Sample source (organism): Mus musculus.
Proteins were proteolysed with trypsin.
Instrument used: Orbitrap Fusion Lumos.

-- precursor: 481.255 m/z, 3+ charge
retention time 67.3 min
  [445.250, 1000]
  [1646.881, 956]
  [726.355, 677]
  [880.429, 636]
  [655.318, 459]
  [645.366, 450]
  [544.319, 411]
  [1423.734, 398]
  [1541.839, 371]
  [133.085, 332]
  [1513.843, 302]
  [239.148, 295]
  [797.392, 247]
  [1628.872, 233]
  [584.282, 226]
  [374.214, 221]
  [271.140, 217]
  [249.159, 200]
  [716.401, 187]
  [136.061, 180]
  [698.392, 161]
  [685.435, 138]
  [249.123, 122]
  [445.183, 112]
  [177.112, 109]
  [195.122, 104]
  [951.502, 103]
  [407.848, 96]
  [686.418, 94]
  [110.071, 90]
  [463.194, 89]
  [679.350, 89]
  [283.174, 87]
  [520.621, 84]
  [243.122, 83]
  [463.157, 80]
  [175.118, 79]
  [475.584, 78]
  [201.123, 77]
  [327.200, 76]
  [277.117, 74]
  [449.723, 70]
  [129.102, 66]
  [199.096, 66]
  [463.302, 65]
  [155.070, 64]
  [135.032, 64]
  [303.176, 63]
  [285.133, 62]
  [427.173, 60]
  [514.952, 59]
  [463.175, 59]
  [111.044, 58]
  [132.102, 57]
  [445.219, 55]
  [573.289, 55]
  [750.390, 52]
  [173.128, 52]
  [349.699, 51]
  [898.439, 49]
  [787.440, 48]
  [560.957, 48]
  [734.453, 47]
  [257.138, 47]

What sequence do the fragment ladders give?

The precursor is at m/z 481.255, its charge is 3+, and its neutral mass is 1440.743 Da.

y ions in order from the C-terminus, measured from water plus a proton (19.018):
y1 175.118: +156.100 = R
y2 303.176: +128.058 = Q
y3 374.214: +71.038 = A
y4 445.250: +71.036 = A
y5 544.319: +99.069 = V
y6 645.366: +101.047 = T
y7 716.401: +71.035 = A
y8 787.440: +71.039 = A
Remainder from the last y ion to MH+: 654.31 = an open gap

Reading from the N-terminal end, the b series starts at a proton (1.007):
b2 285.133: +284.126 = tentatively F + H, order unknown
b 584.282: +299.149 = tentatively L/I + W, order unknown
b 655.318: +71.036 = A
b 726.355: +71.037 = A
b 797.392: +71.037 = A
b 898.439: +101.047 = T

So far the sequence reads (284.126 Da)(299.149 Da)AAATVAAQR, with masses in place of the unread parts.

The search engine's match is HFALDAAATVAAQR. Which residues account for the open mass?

284.126 Da is HF, whose residues add up to 284.127.
299.149 Da is ALD, whose residues add up to 299.148.
Peptide mass: 1440.747 Da (calculated).

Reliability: 0.99
Annotated peaks:
175.118 → y1+
303.176 → y2+
374.214 → y3+
445.250 → y4+
544.319 → y5+
645.366 → y6+
716.401 → y7+
787.440 → y8+
285.133 → b2+
584.282 → b5+
655.318 → b6+
726.355 → b7+
797.392 → b8+
898.439 → b9+
449.723 → b9++
698.392 → y7-H2O+
349.699 → y7-H2O++
880.429 → b9-H2O+
257.138 → a2+
475.584 → p-NH3+++
173.128 → TV-CO internal
201.123 → TV internal
271.140 → AAQ internal
110.071 → imm. H